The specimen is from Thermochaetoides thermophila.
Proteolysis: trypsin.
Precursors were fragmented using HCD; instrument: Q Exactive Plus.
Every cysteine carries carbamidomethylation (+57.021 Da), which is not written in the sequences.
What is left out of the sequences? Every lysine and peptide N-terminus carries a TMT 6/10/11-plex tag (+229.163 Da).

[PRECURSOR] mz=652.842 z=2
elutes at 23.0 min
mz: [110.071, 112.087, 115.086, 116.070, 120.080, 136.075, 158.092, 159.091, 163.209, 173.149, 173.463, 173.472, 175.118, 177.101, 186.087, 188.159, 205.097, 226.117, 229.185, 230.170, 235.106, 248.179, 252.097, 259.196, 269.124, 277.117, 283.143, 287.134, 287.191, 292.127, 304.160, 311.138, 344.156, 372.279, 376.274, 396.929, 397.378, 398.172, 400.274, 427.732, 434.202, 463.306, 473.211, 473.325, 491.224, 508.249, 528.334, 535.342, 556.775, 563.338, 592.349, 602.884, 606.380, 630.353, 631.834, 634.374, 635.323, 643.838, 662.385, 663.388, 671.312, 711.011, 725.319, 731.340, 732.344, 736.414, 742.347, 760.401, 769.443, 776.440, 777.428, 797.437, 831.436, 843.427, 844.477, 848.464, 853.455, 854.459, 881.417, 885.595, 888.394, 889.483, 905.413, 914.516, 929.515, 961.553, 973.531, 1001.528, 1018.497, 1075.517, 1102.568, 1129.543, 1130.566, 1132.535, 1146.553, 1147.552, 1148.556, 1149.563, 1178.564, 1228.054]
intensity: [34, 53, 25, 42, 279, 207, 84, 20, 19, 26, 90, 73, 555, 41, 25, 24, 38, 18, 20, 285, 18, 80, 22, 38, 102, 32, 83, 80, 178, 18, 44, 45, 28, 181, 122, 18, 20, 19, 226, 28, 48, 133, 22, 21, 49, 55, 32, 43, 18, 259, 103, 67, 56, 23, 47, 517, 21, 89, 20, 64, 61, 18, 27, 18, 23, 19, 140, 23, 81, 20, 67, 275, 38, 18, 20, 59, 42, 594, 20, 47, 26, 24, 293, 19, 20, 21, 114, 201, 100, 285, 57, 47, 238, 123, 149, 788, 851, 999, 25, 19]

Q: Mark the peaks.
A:
- immonium R-NH3, 112.087
- immonium F, 120.080
- immonium Y, 136.075
- y1-NH3+, 158.092
- y1+, 175.118
- int. GF-CO, 177.101
- int. GF, 205.097
- tag ion, 230.170
- int. YA, 235.106
- a1+, 259.196
- int. FE, 277.117
- y2-NH3+, 287.134
- b1+, 287.191
- int. AYG, 292.127
- y2+, 304.160
- a2+, 372.279
- int. YAY, 398.172
- b2+, 400.274
- y3-NH3+, 434.202
- y4-NH3+, 491.224
- y4+, 508.249
- a3+, 535.342
- b3+, 563.338
- a4+, 606.380
- b4+, 634.374
- precursor-H2O++, 643.838
- y5+, 671.312
- y6-NH3+, 725.319
- y6+, 742.347
- a5+, 769.443
- b5+, 797.437
- b6+, 854.459
- y7-NH3+, 888.394
- y7+, 905.413
- a7+, 973.531
- b7+, 1001.528
- y8+, 1018.497
- a8+, 1102.568
- b8+, 1130.566

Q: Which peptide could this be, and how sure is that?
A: GIYAYGFER (prob. 99%)

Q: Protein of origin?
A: ATP-dependent RNA helicase eIF4A (CTHT_0067210, G0SGQ7, Chaetomium thermophilum), residues 38 to 46.